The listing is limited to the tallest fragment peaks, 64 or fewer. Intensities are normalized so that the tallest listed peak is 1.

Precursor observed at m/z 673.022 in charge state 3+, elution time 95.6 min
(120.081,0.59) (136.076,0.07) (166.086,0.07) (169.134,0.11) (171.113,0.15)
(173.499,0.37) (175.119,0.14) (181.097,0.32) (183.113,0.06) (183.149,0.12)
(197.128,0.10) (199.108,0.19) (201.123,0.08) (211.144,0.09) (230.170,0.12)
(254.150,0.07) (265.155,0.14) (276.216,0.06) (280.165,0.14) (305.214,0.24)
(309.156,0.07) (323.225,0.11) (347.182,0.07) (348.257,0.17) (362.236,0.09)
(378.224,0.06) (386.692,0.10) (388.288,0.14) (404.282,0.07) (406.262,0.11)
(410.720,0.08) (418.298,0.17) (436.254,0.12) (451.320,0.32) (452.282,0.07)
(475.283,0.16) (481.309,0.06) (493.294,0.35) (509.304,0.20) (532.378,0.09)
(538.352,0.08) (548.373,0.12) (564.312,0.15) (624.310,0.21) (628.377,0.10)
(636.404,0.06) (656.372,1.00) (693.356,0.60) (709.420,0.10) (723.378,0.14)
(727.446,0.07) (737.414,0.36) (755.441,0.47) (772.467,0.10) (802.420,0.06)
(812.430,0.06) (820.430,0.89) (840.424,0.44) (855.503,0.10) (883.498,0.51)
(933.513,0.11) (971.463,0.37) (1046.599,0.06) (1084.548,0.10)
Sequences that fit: {"[TMTpro]-MQEFMILPVGASSFR": "99%"}
Mods: a TMTpro tag on the N-terminus
Explained intensity: 37%
Backbone bonds with an ion: 10 of 14
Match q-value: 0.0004
Order taken from the database: G10-F14
Annotation: 120.081: F immonium, 175.119: y1, 254.150: int. PVG, 305.214: tag ion, 410.720: y8^2, 436.254: b1, 564.312: b2, 624.310: y6, 693.356: b3, 723.378: y7, 802.420: y8-18, 812.430: a4, 820.430: y8, 840.424: b4, 933.513: y9, 971.463: b5, 1046.599: y10, 1084.548: b6

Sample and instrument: Material from Rattus norvegicus was analysed. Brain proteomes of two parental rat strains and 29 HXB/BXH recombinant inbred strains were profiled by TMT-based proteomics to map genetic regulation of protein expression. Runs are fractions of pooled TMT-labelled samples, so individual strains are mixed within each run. Conditions of this sample: material: whole brain. Digestion enzyme: trypsin. Acquisition: HCD on Orbitrap Fusion.